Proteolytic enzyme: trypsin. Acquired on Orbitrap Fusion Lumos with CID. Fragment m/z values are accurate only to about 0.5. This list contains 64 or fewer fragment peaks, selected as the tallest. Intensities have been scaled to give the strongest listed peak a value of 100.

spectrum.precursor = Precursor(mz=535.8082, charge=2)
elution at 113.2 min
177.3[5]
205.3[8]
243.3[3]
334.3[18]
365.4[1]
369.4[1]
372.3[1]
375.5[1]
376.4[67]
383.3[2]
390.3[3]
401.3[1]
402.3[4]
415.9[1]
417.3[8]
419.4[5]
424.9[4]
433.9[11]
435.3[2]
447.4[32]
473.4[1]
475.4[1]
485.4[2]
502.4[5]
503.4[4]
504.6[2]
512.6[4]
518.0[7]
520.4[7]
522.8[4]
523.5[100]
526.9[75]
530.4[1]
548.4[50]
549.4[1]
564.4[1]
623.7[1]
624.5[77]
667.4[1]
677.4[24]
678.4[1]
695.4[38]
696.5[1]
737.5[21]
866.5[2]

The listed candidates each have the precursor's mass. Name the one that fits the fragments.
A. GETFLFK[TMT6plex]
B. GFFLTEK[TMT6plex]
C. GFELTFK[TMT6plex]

GFELTFK[TMT6plex] (C).

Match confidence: very strong, 98%
Identified fragments:
177.3  a2
205.3  b2
334.3  b3
376.4  y1
419.4  a4
424.9  y5-H2O^2
433.9  y5^2
447.4  b4
520.4  a5
523.5  y2
526.9  precursor-H2O^2
548.4  b5
549.4  b5 M+1
624.5  y3
677.4  b6-H2O
678.4  b6-H2O M+1
695.4  b6
696.5  b6 M+1
737.5  y4
866.5  y5